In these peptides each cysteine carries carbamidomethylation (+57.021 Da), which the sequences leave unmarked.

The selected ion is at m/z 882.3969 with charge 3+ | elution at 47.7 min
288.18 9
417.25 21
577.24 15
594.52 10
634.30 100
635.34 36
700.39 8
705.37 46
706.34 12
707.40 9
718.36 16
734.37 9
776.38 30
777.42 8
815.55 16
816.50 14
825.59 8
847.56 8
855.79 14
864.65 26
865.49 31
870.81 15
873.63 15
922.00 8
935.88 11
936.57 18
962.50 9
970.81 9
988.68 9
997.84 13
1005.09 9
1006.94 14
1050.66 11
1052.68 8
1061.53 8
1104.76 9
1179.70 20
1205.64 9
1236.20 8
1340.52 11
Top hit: SRPFDLVSTTTTCENCAAGCELR
Conf.: 0.99
Competing matches: -
Elemental formula: C106H173N33O40S3
Monoisotopic mass: 2644.1680 Da
Error: +0.3 ppm
Intensity explained: 65%
Cleavages seen: 12 of 22
Protein match: NADH-quinone oxidoreductase subunit G (H641_05908, U1GHT9)
Position in protein: 232-254
Protein's organism: Cutibacterium granulosum
Observed mass: 2644.169 Da
Order not fixed by the main ion series: S1-V7, S8-T10, T12-E14
What each peak is:
m/z 288.18: y2
m/z 417.25: y3
m/z 577.24: y4
m/z 594.52: b11-18^2
m/z 634.30: y5
m/z 635.34: y5 isotope
m/z 705.37: y6
m/z 706.34: y6 isotope
m/z 776.38: y7
m/z 777.42: y7 isotope
m/z 815.55: b7
m/z 855.79: b15^2
m/z 935.88: b16^2
m/z 936.57: y8
m/z 970.81: b17^2
m/z 1006.94: b18^2
m/z 1050.66: y9
m/z 1104.76: b10
m/z 1179.70: y10 or b21^2
m/z 1205.64: b11
m/z 1236.20: b22^2

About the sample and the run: Sample: Cutibacterium granulosum DSM 20700. The digestion used trypsin. How were the spectra acquired? On Orbitrap Fusion Lumos, using CID. Fragment tolerance: 0.5 m/z.